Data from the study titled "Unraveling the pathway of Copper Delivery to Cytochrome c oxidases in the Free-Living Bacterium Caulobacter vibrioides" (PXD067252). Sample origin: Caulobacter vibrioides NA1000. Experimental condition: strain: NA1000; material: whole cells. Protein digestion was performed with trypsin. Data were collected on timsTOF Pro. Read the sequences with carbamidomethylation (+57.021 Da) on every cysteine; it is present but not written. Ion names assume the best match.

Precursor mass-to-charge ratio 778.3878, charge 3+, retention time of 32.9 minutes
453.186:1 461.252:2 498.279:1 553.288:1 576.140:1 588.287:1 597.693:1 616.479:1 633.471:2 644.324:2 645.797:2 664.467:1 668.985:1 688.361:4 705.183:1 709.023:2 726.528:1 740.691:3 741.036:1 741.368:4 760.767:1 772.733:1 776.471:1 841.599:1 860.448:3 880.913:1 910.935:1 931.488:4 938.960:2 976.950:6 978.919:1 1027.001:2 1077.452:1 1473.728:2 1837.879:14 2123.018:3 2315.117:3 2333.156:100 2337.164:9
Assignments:
688.361: y6
860.448: y8
931.488: y9
1837.879: y17
976.950: y18²⁺
2123.018: y20
740.691: y21³⁺
644.324: b12²⁺
1473.728: b14
910.935: y17-NH3²⁺
2333.156: p
Potential peptides:
1) LPAVDPSRDHQADATALDDLGR (prob. 90%)
Modifications: none
Formula: C97H157N31O36
Monoisotopic mass: 2332.1408 Da
Error: +0.4 ppm
Matched intensity: 74%
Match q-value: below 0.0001
From protein: Na(+)/H(+) antiporter NhaA (nhaA, Q9AAZ2)
Protein positions: 388-409